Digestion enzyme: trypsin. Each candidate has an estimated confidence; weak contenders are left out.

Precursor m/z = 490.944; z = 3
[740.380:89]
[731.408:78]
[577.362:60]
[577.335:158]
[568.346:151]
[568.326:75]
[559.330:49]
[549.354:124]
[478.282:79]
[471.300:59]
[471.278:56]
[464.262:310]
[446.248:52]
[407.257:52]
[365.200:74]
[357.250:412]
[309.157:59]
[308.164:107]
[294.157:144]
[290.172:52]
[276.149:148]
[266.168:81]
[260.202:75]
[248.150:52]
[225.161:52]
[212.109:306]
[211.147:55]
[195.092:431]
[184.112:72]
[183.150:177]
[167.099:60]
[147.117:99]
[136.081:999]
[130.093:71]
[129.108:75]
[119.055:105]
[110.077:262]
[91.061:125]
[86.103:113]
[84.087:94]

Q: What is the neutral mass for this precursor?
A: Neutral mass = 3 × (m/z − 1.00728) = 1469.810 Da.

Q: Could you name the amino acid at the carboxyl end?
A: K (lysine).

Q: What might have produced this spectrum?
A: HGVLGLYYPNPLK
Match confidence: near certain, 99%

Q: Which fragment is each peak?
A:
mz,ion
195.092,b2
357.250,y3
464.262,b5
183.150,internal PL-CO
577.335,b6
568.346,y5
276.149,b3-H2O
294.157,b3
549.354,a6
147.117,y1
740.380,b7
266.168,a3
731.408,y6
260.202,y2
167.099,a2
471.300,y4
309.157,internal PNP
211.147,internal PL
446.248,b5-H2O
559.330,b6-H2O